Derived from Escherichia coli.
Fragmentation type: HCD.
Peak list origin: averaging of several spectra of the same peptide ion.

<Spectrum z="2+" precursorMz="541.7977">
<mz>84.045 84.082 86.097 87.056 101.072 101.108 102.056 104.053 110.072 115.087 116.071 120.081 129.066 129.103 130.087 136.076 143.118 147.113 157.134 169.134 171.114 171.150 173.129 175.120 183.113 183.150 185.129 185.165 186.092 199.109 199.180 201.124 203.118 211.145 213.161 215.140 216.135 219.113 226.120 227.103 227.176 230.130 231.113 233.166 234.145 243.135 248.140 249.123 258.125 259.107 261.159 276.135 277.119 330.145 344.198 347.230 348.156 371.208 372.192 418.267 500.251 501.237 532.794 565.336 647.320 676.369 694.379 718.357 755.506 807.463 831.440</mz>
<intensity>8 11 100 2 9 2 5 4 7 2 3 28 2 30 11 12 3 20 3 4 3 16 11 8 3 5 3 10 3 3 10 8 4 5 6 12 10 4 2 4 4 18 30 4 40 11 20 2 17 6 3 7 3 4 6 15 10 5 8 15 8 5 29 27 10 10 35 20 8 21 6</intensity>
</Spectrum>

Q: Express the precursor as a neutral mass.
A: The calculation (m/z − 1.00728) × 2 returns 1081.581 Da.

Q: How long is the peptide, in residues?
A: It has 9 residues.

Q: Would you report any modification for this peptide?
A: No, none.

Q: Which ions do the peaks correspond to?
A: {"y1 +K": 147.11, "y2 +S": 234.15, "y3 +L": 347.23, "y4 +A": 418.27, "y5 +F": 565.34, "y6 +E": 694.38, "y7 +I": 807.46, "b2 +QF": 276.14, "y1-H2O": 129.10, "y1-NH3": 130.09, "y2-H2O": 216.14, "y4-NH3++": 201.12, "y6-H2O": 676.37, "b2-H2O": 258.13, "b2-NH3": 259.11, "b3-H2O": 371.21, "b3-NH3": 372.19, "b4-H2O": 500.25, "b4-NH3": 501.24, "b5-H2O": 647.32, "b6-H2O": 718.36, "b7-H2O": 831.44, "a1": 101.07, "a2": 248.14, "parent-H2O++": 532.79, "internal AL-CO": 157.13, "internal AL": 185.13, "internal IE-CO": 215.14, "internal FA": 219.11, "internal FI-CO": 233.17, "internal IE": 243.14, "internal EF-CO": 249.12, "internal FI": 261.16, "internal EF": 277.12, "internal EFA-H2O": 330.15, "internal EFA": 348.16, "imm. E-H2O": 84.05, "imm. K-NH3": 84.08, "imm. L/I": 86.10, "imm. K": 101.11, "imm. E": 102.06, "imm. F": 120.08}

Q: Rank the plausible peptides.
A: QFIEFALSK, probability 0.99

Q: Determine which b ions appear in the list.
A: b2.

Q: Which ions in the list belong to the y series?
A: y1, y2, y3, y4, y5, y6 and y7.

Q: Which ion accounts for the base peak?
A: Identity of m/z 86.097: imm. L/I - the immonium ion of leucine or isoleucine.

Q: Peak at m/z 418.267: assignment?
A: m/z 418.267 is due to y4, that is, the last 4 residues (ALSK), charge 1+.